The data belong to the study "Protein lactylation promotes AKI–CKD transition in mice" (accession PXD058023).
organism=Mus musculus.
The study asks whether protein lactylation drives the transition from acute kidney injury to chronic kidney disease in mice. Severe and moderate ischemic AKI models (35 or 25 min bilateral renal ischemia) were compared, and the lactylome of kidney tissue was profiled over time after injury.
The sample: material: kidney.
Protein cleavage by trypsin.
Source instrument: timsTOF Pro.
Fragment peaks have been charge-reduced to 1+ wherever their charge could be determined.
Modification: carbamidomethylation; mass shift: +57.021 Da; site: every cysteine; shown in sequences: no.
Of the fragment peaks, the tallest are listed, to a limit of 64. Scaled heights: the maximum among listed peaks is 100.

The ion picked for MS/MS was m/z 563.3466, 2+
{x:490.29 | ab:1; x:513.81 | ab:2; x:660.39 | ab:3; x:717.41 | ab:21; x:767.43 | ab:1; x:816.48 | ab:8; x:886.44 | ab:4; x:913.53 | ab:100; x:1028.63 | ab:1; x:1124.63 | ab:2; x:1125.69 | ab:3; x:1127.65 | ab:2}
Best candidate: VLPVGGIK(+86.04)EK (85%)
Molecular formula: C52H92N12O15 | Calculated monoisotopic mass: 1124.6805 Da | Mass error: -1.7 ppm | Share of listed intensity explained: 93% | Source protein: Lon protease homolog, mitochondrial (Lonp1, Q8CGK3) | Species: Mus musculus | Residues the ladder does not order: G6-I7, K8-K10
Fragment assignments:
{x:490.29 | ab:1 | annotation:y3; x:513.81 | ab:2 | annotation:y9^2; x:660.39 | ab:3 | annotation:y5; x:717.41 | ab:21 | annotation:y6; x:767.43 | ab:1 | annotation:n/a; x:816.48 | ab:8 | annotation:y7; x:886.44 | ab:4 | annotation:n/a; x:913.53 | ab:100 | annotation:y8; x:1028.63 | ab:1 | annotation:n/a; x:1124.63 | ab:2 | annotation:n/a; x:1125.69 | ab:3 | annotation:p; x:1127.65 | ab:2 | annotation:n/a}